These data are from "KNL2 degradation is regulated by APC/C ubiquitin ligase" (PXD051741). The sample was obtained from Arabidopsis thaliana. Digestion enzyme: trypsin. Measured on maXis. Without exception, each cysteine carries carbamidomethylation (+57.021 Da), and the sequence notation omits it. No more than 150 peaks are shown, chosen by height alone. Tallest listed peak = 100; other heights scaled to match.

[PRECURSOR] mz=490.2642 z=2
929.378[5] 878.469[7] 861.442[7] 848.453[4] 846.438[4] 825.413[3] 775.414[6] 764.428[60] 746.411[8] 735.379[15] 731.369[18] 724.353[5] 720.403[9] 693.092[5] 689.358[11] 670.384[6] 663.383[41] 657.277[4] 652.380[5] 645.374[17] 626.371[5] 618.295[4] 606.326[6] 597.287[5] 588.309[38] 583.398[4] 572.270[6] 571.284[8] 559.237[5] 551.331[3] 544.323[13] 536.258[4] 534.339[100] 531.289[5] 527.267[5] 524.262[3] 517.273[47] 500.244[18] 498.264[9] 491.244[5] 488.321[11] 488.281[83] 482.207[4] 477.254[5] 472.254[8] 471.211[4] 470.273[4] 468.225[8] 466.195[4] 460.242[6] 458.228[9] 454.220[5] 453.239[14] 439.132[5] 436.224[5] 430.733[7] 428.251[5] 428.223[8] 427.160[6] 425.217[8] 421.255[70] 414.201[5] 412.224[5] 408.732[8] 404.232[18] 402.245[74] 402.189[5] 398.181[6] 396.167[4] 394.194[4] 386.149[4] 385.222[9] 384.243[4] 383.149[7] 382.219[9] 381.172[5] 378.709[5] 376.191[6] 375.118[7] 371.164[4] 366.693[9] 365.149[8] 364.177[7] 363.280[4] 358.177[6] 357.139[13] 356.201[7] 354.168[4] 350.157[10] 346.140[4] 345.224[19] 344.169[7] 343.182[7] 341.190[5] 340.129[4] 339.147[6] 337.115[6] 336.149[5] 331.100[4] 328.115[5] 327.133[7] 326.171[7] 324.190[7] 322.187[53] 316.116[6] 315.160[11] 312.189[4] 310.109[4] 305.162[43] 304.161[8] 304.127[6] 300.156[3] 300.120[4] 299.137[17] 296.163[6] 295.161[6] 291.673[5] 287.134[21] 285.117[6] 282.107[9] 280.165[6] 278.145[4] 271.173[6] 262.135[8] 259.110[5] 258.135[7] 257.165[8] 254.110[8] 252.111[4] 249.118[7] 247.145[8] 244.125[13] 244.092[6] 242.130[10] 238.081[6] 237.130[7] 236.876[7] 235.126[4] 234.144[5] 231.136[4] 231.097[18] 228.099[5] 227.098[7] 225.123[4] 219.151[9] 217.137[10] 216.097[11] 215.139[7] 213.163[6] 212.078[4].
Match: TNTEIVFR
P(correct): 99%
Modified residues: none
Matched intensity: 29%
Cleavages seen: 6 of 7
Order not shown by the fragments: F7-R8
What each peak is:
b2: 216.10
b3-H2O: 299.14
b3-NH3: 300.12
y2-NH3: 305.16
y2: 322.19
y3-NH3: 404.23
y3: 421.26
y7-H2O^2: 430.73
y4: 534.34
y5-H2O: 645.37
y5: 663.38
y6-H2O: 746.41
y6: 764.43
y7-NH3: 861.44
y7: 878.47